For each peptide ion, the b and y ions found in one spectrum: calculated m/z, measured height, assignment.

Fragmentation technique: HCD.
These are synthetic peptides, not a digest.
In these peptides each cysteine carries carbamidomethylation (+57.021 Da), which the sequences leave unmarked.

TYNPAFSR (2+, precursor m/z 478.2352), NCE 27
```text
175.119(2) (y1);
262.151(3) (y2);
265.118(37) (b2);
289.158(14) (y5++);
346.180(11) (y6++);
379.161(8) (b3);
409.219(5) (y3);
480.257(7) (y4);
577.309(100) (y5);
691.352(95) (y6);
854.416(3) (y7)
```

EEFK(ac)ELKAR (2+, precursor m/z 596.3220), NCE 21
```text
175.119(14) (y1);
246.156(19) (y2);
259.092(15) (b2);
374.251(19) (y3);
393.745(4) (y6++);
467.279(100) (y7++);
487.335(19) (y4);
531.801(22) (y8++);
576.266(8) (b4);
616.378(36) (y5);
705.309(8) (b5);
786.483(20) (y6);
818.393(8) (b6);
933.552(24) (y7);
1017.525(10) (b8)
```

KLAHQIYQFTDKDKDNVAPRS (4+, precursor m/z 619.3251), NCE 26
```text
289.674(20) (b5++);
346.216(20) (b6++);
359.204(40) (y3);
427.748(40) (b7++);
430.241(60) (y4);
491.777(60) (b8++);
498.251(20) (y13+++);
565.302(40) (y10++);
595.292(20) (y15+++);
611.316(40) (b15+++);
622.815(40) (y11++);
643.352(20) (y6);
673.339(100) (y12++);
682.353(20) (b17+++);
745.038(60) (y19+++);
746.873(100) (y13++);
782.733(40) (y20+++);
810.902(40) (y14++);
892.434(40) (y15++)
```

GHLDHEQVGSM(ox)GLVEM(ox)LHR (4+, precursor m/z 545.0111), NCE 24
```text
156.593(2) (y2++);
175.119(14) (y1);
195.088(29) (b2);
280.632(6) (b5++);
286.652(4) (y4++);
308.172(6) (b3);
312.178(12) (y2);
345.154(14) (b6++);
351.174(14) (y5++);
400.708(14) (y6++);
403.177(4) (b11+++);
409.183(35) (b7++);
422.184(12) (b12+++);
425.262(8) (y3);
454.229(4) (y12+++);
458.717(20) (b8++);
459.879(6) (b13+++);
485.761(4) (y8++);
487.228(8) (b9++);
492.902(6) (b14+++);
530.744(14) (b10++);
535.916(4) (b15+++);
559.278(4) (y9++);
560.258(12) (b5);
572.297(14) (y4);
585.615(4) (y15+++);
602.794(6) (y10++);
604.262(8) (b11++);
623.958(8) (y16+++);
631.305(45) (y11++);
632.772(100) (b12++);
661.652(43) (y17+++);
680.839(18) (y12++);
689.300(35) (b6);
701.340(51) (y5);
738.849(8) (b14++);
744.869(10) (y13++);
800.408(31) (y6);
803.370(4) (b15++);
817.359(6) (b7);
876.888(2) (b16++);
916.427(4) (b8);
970.514(4) (y8)
```

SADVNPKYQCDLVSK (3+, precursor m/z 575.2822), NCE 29
```text
147.113(7) (y1);
159.076(46) (b2);
234.145(30) (y2);
274.103(51) (b3);
333.213(6) (y3);
373.172(4) (b4);
446.297(8) (y4);
487.215(2) (b5);
561.324(5) (y5);
570.790(17) (y9++);
619.316(91) (y10++);
676.337(47) (y11++);
721.355(10) (y6);
725.872(27) (y12++);
783.385(100) (y13++);
818.904(10) (y14++);
849.413(8) (y7);
1012.477(24) (y8);
1140.572(4) (y9);
1237.625(8) (y10)
```

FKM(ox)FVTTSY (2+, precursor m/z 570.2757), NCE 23
```text
182.081(47) (y1);
269.113(71) (y2);
276.171(9) (b2);
370.161(13) (y3);
423.206(4) (b3);
436.223(2) (b7++);
471.209(27) (y4);
479.739(10) (b8++);
570.274(100) (b4);
669.343(43) (b5);
717.345(2) (y6);
770.391(20) (b6);
864.381(3) (y7);
871.438(26) (b7);
958.470(25) (b8);
992.476(4) (y8)
```

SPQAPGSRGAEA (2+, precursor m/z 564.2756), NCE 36
```text
185.092(7) (b2);
313.151(10) (b3);
372.685(7) (y8++);
384.188(10) (b4);
520.760(3) (y11++);
647.311(6) (y7);
744.363(100) (y8);
815.401(34) (y9);
943.459(16) (y10)
```

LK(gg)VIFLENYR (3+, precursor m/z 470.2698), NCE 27
```text
175.119(7) (y1);
291.138(1) (y4++);
338.182(8) (y2);
347.680(7) (y5++);
356.229(4) (b2);
421.214(2) (y6++);
452.225(44) (y3);
455.298(15) (b3);
568.382(32) (b4);
581.268(100) (y4);
694.352(44) (y5);
715.450(59) (b5);
828.534(10) (b6);
841.420(13) (y6);
954.504(1) (y7);
957.577(1) (b7)
```

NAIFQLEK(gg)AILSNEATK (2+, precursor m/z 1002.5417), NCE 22
```text
147.113(10) (y1);
248.160(13) (y2);
299.171(41) (b3);
319.198(21) (y3);
446.240(19) (b4);
448.240(10) (y4);
562.283(32) (y5);
649.315(100) (y6);
687.382(23) (b6);
762.399(94) (y7);
779.925(18) (y13++);
816.425(22) (b7);
853.460(93) (y14++);
875.483(48) (y8);
910.002(61) (y15++);
929.489(13) (b16++);
945.520(77) (y16++);
946.520(56) (y9);
1058.563(27) (b8);
1129.600(27) (b9);
1188.658(38) (y10);
1242.684(67) (b10);
1317.701(43) (y11);
1355.768(58) (b11);
1430.785(29) (y12);
1558.844(18) (y13);
1705.912(18) (y14)
```